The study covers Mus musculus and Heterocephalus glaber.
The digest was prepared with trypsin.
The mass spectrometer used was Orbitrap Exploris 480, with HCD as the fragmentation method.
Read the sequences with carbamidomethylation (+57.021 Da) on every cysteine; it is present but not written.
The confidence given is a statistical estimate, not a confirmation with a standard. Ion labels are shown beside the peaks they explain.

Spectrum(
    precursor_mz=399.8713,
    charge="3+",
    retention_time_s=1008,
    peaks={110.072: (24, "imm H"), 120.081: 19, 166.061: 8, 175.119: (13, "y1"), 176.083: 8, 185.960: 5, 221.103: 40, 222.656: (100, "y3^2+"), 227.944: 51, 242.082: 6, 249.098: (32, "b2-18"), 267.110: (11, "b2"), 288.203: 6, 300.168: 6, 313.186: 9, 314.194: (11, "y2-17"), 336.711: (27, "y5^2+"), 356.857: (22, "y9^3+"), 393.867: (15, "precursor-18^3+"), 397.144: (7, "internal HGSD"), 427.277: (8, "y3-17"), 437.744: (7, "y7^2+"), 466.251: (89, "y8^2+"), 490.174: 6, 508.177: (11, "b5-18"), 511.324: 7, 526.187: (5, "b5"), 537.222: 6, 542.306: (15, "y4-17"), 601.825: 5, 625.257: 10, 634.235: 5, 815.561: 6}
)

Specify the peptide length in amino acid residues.
It has 10 residues.

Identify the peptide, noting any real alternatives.
EHGSDLN(deam)LRR
Probability: 99%